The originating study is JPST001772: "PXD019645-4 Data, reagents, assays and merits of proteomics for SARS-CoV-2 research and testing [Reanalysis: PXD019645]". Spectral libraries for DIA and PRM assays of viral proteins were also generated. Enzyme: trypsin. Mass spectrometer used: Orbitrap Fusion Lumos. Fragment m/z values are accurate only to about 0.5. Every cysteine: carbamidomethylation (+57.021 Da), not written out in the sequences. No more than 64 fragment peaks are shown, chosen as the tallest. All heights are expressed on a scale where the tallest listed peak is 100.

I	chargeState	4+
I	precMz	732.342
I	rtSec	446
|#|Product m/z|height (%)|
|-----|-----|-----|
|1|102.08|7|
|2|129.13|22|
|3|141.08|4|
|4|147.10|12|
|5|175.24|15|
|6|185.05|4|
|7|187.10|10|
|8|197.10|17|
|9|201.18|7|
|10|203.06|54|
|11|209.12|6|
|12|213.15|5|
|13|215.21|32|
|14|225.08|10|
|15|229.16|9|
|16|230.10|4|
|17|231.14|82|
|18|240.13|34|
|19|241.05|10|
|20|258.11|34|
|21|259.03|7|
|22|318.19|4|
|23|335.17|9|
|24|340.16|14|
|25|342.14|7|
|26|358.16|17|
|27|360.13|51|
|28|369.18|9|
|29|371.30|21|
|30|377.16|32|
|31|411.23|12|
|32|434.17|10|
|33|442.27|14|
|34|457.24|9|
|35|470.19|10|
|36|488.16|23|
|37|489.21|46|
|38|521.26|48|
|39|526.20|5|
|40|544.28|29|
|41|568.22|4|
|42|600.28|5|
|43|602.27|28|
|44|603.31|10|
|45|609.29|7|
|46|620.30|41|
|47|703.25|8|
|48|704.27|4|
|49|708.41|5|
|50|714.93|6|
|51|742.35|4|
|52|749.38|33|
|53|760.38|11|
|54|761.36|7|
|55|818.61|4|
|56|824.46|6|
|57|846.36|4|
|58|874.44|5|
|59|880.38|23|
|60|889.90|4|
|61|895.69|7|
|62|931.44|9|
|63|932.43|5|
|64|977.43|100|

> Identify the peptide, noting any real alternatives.
ELDVEEAHAASTEEKEAGVGNGTCAPVR (0.99)

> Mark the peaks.
175.24 y(1) | 371.30 y(3) | 442.27 y(4) | 602.27 y(5) | 703.25 y(6) | 760.38 y(7) | 874.44 y(8) | 931.44 y(9) | 544.28 y(11)²⁺ | 708.41 y(14)²⁺ | 358.16 b(3) | 457.24 b(4) | 229.16 b(4)²⁺ | 742.35 y(7)-H2O | 225.08 b(2)-H2O | 340.16 b(3)-H2O | 568.22 b(5)-H2O | 102.08 a(1) | 215.21 a(2) | 603.31 y(5) 13C | 704.27 y(6) 13C | 761.36 y(7) 13C | 932.43 y(9) 13C

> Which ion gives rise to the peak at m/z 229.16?
That peak, m/z 229.16, is b(4)²⁺: the first 4 residues (ELDV), charge 2+.